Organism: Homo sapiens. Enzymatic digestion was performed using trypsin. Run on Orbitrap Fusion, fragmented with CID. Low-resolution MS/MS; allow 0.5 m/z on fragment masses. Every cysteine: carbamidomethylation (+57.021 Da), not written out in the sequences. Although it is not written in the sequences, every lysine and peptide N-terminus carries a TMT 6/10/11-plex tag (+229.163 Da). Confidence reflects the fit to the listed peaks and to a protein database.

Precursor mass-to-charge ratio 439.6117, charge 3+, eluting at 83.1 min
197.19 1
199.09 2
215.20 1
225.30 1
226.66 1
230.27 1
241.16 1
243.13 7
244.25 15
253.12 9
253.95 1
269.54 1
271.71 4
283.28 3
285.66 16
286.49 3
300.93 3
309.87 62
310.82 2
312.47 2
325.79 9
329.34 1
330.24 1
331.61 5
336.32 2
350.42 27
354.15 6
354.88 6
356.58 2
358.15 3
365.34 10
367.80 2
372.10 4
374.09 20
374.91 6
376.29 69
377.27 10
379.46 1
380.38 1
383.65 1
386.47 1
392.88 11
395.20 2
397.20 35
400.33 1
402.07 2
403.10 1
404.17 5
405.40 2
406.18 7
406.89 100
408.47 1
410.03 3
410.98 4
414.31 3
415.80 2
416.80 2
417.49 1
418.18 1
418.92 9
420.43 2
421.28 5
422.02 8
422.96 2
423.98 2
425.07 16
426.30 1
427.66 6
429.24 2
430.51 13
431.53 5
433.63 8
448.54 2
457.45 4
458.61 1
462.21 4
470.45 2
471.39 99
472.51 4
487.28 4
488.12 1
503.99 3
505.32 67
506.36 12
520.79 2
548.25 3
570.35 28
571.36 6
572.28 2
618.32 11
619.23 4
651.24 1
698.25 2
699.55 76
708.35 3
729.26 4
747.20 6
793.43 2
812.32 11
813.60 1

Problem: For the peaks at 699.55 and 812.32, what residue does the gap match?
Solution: Delta = 112.77; match: leucine or isoleucine (L/I) (residue mass 113.08).

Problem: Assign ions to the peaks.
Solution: b5++ = 406.89, b2 or b6++ = 471.39, b4 = 699.55, y1 = 376.29, y2 = 505.32, y3++ = 309.87, b3 = 570.35, b4++ = 350.42, y4++ = 374.09, b3++ = 285.66, y2 M+1 = 506.36, b5 = 812.32, y3 = 618.32, y4-H2O++ = 365.34, y1 M+1 = 377.27, y2++ = 253.12, b3 M+1 = 571.36, y2-H2O = 487.28, y3 M+1 = 619.23, b1 = 358.15, y2-H2O M+1 = 488.12

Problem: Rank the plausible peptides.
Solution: QLVEIEK
Confidence: 0.90
Other candidates: QLVELEK, probability 0.05